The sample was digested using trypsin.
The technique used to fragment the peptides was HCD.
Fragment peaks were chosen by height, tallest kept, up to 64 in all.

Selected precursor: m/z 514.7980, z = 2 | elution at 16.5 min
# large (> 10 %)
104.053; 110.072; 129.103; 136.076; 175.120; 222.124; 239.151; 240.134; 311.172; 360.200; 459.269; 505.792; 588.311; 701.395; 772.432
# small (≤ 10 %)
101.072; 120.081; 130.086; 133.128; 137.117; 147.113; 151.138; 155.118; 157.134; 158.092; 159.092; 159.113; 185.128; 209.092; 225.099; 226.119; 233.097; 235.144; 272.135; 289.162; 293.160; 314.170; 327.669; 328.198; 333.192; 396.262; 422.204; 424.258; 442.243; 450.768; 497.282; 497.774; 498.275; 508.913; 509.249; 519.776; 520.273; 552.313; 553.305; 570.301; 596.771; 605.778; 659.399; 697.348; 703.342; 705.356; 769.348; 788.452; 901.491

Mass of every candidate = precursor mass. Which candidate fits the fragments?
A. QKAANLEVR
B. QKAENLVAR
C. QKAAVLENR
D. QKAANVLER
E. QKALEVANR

It's E: QKALEVANR. Number of matched b and y ions: 5 for A, 5 for B, 6 for C, 5 for D and 9 for E.

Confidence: secure
Marked peaks:
* 772.432 = y7
* 505.792 = p-H2O++
* 588.311 = y5
* 239.151 = b2-H2O
* 701.395 = y6
* 459.269 = y4
* 240.134 = b2-NH3
* 360.200 = y3
* 311.172 = b3-NH3
* 175.120 = y1
* 424.258 = b4-NH3
* 450.768 = y8++
* 328.198 = b3
* 101.072 = a1
* 185.128 = int(AL)
* 289.162 = y2
* 314.170 = int(ALE)
* 570.301 = y5-H2O
* 272.135 = y2-NH3
* 157.134 = int(AL-CO)
* 442.243 = y4-NH3
* 158.092 = y1-NH3
* 552.313 = b5-H2O